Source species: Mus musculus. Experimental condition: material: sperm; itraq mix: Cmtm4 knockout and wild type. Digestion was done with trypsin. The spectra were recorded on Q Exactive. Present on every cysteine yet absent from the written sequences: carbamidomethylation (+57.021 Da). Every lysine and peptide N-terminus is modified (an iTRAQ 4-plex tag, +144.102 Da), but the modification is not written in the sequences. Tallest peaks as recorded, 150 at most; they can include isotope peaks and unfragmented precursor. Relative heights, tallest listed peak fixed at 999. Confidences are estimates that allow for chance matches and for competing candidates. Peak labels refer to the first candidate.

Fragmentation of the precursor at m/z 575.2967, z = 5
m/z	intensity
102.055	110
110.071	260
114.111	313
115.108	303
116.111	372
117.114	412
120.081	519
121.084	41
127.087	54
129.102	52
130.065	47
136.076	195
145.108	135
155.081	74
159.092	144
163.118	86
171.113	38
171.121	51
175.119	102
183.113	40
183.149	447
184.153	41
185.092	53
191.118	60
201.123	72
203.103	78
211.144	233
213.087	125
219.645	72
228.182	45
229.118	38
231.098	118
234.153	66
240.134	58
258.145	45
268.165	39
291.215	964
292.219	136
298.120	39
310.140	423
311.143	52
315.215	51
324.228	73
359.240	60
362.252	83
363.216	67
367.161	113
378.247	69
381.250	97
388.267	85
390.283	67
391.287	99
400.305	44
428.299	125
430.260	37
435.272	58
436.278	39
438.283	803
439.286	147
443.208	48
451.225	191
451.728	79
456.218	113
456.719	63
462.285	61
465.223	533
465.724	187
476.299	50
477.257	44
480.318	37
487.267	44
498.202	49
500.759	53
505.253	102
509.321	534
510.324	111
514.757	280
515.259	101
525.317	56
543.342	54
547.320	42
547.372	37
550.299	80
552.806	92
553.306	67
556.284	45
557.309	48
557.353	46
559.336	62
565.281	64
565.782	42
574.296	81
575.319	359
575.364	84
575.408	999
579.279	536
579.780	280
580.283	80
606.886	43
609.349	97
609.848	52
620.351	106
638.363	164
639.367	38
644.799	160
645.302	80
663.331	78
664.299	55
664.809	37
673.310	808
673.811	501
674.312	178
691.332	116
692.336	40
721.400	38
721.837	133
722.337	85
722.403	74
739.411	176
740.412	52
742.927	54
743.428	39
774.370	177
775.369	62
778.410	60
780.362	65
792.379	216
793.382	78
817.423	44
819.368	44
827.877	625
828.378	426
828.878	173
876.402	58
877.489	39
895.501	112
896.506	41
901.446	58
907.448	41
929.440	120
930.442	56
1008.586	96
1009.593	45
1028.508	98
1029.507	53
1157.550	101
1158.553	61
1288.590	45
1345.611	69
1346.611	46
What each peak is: 291.215 [y1]; 438.283 [y2]; 219.645 [y2²⁺]; 509.321 [y3]; 638.363 [y4]; 739.411 [y5]; 895.501 [y7]; 1008.586 [y8]; 505.253 [b3]; 691.332 [b4]; 792.379 [b5]; 929.440 [b6]; 465.223 [b6²⁺]; 1028.508 [b7]; 514.757 [b7²⁺]; 1157.550 [b8]; 579.279 [b8²⁺]; 1288.590 [b9]; 644.799 [b9²⁺]; 1345.611 [b10]; 673.310 [b10²⁺]; 721.837 [b11²⁺]; 827.877 [b13²⁺]; 876.402 [b14²⁺]; 620.351 [y4-H2O]; 721.400 [y5-H2O]; 877.489 [y7-H2O]; 774.370 [b5-H2O]; 456.218 [b6-H2O²⁺]; 664.299 [b10-H2O²⁺]; 477.257 [a3]; 901.446 [a6]; 127.087 [internal GP-CO]; 155.081 [internal GP]; 171.113 [internal LG]; 183.113 [internal VT-H2O]; 183.149 [internal PI-CO]; 185.092 [internal PD-CO]; 201.123 [internal VT]; 203.103 [internal TE-CO]; 211.144 [internal PI]; 213.087 [internal PD]; 229.118 [internal VE]; 231.098 [internal TE]; 240.134 [internal GVT-H2O]; 258.145 [internal GVT]; 310.140 [internal PPD]; 324.228 [internal PIL]; 367.161 [internal GPPD]; 381.250 [internal PILG]; 480.318 [internal PILGV]; 102.055 [E immonium]; 110.071 [H immonium]; 120.081 [F immonium]; 159.092 [W immonium]; 145.108 [whole tag]; 114.111 [reporter ion]; 115.108 [reporter ion]; 116.111 [reporter ion]; 117.114 [reporter ion]; 121.084 [F immonium 13C]; 184.153 [internal PI-CO 13C]; 292.219 [y1 13C]; 311.143 [internal PPD 13C]; 439.286 [y2 13C]; 456.719 [b6-H2O²⁺ 13C]; 465.724 [b6²⁺ 13C]; 510.324 [y3 13C]; 515.259 [b7²⁺ 13C]; 579.780 [b8²⁺ 13C]; 580.283 [b8²⁺ 13C2]; 639.367 [y4 13C]; 645.302 [b9²⁺ 13C]; 673.811 [b10²⁺ 13C]; 674.312 [b10²⁺ 13C2]; 692.336 [b4 13C]; 722.337 [b11²⁺ 13C]; 740.412 [y5 13C]; 775.369 [b5-H2O 13C]; 793.382 [b5 13C]; 828.378 [b13²⁺ 13C]; 828.878 [b13²⁺ 13C2]; 896.506 [y7 13C]; 930.442 [b6 13C]; 1009.593 [y8 13C]; 1029.507 [b7 13C]; 1158.553 [b8 13C]; 1346.611 [b10 13C]
Assignment: SSWWTHVEMGPPDPILGVTEAFK
Conf.: 99%
PTMs: only the fixed ones | Chemical formula: C128[13C]6H198N30[15N]2O36S | Calculated monoisotopic mass: 2871.4509 Da | Share of listed intensity explained: 75% | Cleavages seen: 18 of 22 | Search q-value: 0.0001 | From protein: Aspartate aminotransferase, mitochondrial (Got2, P05202) | Species: Mus musculus | Specificity: one end was not made by the enzyme